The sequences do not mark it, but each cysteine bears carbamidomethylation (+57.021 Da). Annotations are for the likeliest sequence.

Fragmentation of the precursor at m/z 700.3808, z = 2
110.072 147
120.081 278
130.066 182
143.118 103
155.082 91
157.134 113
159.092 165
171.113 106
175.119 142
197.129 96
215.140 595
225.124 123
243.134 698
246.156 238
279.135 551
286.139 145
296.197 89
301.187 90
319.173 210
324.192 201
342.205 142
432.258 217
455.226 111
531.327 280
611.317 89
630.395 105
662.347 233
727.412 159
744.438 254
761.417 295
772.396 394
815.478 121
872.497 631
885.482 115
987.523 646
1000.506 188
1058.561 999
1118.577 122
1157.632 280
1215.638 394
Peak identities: int(VA-CO) (143.12), int(VA) (171.11), y1+ (175.12), a2+ (215.14), b2-H2O+ (225.12), b2+ (243.13), int(VAD) (286.14), y3+ (319.17), b3-H2O+ (324.19), b3+ (342.21), y4+ (432.26), y5+ (531.33), y6+ (630.40), y7-NH3+ (727.41), y7+ (744.44), y8+ (815.48), y9+ (872.50), y10+ (987.52), y11+ (1058.56), y12+ (1157.63)
Ranked matches:
  ELVADGANVVISGR (0.99)
Modified residues: none
Chemical formula: C59H102N18O21
Calculated mass: 1398.7467 Da
Mass error: +0.3 ppm
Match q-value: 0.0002
Order not shown by the fragments: E1-L2, S12-G13

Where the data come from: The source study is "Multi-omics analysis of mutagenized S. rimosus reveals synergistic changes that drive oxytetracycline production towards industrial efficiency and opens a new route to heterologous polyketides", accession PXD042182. This one is from Streptomyces rimosus subsp. rimosus. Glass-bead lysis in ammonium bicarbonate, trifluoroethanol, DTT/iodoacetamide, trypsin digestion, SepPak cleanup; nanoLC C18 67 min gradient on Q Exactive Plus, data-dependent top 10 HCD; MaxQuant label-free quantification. Digestion: trypsin. The peak lists were processed by MaxQuant, which moves fragments of known charge to their 1+ m/z.